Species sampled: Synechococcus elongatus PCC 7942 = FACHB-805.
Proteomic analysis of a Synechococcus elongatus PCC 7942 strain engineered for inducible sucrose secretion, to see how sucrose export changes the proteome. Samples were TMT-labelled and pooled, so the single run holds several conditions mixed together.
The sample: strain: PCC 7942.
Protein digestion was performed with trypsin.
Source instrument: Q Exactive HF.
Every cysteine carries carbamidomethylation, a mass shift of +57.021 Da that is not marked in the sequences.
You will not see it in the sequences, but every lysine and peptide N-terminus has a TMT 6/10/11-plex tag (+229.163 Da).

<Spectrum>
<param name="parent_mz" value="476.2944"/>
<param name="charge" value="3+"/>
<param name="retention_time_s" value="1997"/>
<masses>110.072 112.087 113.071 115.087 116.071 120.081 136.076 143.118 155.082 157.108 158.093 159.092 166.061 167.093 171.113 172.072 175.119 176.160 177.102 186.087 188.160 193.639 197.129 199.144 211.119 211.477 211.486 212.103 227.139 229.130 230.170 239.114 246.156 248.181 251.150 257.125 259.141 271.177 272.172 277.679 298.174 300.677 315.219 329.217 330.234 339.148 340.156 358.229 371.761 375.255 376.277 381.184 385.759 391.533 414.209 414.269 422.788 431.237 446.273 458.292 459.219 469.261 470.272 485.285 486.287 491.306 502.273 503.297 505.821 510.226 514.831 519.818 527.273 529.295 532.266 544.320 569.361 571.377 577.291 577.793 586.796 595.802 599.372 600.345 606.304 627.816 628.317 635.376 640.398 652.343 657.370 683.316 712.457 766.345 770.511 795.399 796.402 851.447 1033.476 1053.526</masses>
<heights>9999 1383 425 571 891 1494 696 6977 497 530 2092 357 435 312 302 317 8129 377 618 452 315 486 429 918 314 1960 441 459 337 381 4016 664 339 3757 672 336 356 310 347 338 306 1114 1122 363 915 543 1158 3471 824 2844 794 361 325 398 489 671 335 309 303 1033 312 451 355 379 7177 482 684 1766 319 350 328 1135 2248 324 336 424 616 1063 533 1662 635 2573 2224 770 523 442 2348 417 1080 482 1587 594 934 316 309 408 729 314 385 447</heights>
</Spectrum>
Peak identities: 175.119 [y1] | 446.273 [y4] | 503.297 [y5] | 600.345 [y6] | 300.677 [y6^2+] | 657.370 [y7] | 193.639 [b1^2+] | 329.217 [b4^2+] | 770.511 [b5] | 385.759 [b5^2+] | 414.269 [b6^2+] | 491.306 [b8^2+] | 519.818 [b9^2+] | 157.108 [y1-18] | 158.093 [y1-17] | 259.141 [y2-17] | 485.285 [y5-18] | 569.361 [b3-17] | 640.398 [b4-17] | 112.087 [imm(R-17)] | 230.170 [intact tag]
Best candidate: RLSALGPGGLTR
Reliability: high, 99%
Theoretical neutral mass: 1425.8619 Da
Error: -0.4 ppm
Share of listed intensity explained: 25%
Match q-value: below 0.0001
Precursor neutral mass: 1425.861 Da
Residues the ladder does not order: L2-A4, L10-T11